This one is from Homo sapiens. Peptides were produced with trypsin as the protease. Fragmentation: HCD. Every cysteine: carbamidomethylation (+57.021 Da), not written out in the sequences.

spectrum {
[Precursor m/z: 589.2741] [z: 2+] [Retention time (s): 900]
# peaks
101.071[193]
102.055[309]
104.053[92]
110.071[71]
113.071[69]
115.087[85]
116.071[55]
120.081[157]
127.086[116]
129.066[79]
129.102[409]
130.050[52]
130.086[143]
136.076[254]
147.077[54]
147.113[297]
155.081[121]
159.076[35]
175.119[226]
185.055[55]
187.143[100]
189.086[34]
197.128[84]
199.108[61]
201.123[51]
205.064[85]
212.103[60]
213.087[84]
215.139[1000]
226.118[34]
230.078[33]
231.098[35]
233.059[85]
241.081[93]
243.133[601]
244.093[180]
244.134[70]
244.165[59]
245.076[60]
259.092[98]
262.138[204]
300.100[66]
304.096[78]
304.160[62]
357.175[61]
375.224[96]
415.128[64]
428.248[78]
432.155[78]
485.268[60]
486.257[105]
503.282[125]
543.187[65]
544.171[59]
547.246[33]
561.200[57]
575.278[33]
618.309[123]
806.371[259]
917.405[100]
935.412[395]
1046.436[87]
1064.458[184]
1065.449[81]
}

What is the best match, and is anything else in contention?
IEEGMDQIN[Deamidated]K (99%)

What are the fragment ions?
- 147.113: y1
- 262.138: y2
- 375.224: y3
- 503.282: y4
- 618.309: y5
- 806.371: y7
- 935.412: y8
- 1064.458: y9
- 243.133: b2
- 129.102: y1-H2O
- 130.086: y1-NH3
- 485.268: y4-H2O
- 486.257: y4-NH3
- 917.405: y8-H2O
- 1046.436: y9-H2O
- 215.139: a2
- 231.098: int(EE-CO)
- 241.081: int(EE-H2O)
- 244.093: int(DQ)
- 259.092: int(EE)
- 304.096: int(GMD)
- 357.175: int(DQI)
- 432.155: int(GMDQ)
- 101.071: immonium Q
- 102.055: immonium E
- 104.053: immonium M

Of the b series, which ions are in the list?
b2.

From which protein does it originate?
Synaptosomal-associated protein 25 (SNAP25, P60880), residues 60 to 69.